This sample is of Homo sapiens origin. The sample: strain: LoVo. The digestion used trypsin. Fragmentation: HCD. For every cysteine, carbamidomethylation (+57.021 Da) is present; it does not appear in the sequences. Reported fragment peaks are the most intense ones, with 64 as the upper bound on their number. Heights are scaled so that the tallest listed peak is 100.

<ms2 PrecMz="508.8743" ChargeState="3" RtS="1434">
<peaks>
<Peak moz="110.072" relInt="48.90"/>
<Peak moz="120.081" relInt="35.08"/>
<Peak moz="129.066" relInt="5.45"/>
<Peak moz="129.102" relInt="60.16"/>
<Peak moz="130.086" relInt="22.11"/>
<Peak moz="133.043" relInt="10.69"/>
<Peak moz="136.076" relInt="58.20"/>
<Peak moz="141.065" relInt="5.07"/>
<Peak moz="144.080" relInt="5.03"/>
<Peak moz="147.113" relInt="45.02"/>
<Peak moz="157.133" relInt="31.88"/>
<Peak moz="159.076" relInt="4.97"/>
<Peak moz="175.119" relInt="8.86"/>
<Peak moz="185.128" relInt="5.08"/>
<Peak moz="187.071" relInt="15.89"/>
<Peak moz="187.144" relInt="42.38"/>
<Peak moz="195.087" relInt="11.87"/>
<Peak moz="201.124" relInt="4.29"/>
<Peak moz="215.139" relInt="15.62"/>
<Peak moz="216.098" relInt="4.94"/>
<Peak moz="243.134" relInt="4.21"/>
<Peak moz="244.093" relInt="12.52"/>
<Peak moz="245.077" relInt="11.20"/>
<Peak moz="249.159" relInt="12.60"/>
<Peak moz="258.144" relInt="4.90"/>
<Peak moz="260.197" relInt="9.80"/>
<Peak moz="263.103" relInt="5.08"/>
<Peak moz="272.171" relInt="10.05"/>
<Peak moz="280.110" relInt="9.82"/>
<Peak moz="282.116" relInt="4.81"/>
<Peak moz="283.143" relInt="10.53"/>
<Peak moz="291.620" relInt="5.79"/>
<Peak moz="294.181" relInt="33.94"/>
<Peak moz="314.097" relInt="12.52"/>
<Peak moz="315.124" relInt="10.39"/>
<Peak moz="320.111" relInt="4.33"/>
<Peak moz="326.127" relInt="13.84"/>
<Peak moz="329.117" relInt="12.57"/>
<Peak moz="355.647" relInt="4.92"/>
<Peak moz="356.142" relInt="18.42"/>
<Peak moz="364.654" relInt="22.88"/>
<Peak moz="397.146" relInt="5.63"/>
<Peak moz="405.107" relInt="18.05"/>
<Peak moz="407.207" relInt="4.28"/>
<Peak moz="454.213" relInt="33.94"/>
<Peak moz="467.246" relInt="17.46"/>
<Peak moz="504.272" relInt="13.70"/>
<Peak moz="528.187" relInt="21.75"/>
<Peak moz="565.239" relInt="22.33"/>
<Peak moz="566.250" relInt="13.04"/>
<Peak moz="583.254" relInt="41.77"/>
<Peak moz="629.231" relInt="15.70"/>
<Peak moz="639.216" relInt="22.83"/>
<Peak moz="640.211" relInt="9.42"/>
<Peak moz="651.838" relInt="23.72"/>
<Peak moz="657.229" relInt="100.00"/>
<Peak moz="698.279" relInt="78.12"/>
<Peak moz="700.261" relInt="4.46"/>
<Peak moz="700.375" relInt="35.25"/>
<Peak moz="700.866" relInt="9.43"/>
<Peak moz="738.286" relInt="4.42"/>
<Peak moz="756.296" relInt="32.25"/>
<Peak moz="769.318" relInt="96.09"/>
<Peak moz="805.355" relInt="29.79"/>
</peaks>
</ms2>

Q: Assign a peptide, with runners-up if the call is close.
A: MGHSDEVADECFK
Chance of being right: 0.99

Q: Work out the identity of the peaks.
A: 110.072 -> immonium H | 120.081 -> immonium F | 129.102 -> y1-18 | 130.086 -> y1-17 | 133.043 -> immonium C(cam) | 147.113 -> y1 | 159.076 -> int(AD-28) | 187.071 -> int(AD) | 195.087 -> int(GH) | 245.077 -> int(DE) | 294.181 -> y2 | 320.111 -> b6-18(2+) | 326.127 -> b3 | 329.117 -> b6(2+) | 397.146 -> int(GHSD) | 405.107 -> int(DEC) | 454.213 -> y3 | 528.187 -> b5 | 565.239 -> y4-18 | 583.254 -> y4 | 629.231 -> a6 | 639.216 -> b6-18 | 657.229 -> b6 | 698.279 -> y5 | 738.286 -> b7-18 | 756.296 -> b7 | 769.318 -> y6

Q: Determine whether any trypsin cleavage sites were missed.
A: No missed cleavages.

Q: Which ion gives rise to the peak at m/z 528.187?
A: You are looking at b5 at m/z 528.187, which corresponds to the first 5 residues (MGHSD), charge 1+.

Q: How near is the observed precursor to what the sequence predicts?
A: Taking 508.8746 as the calculated m/z, the error equals -0.7 ppm.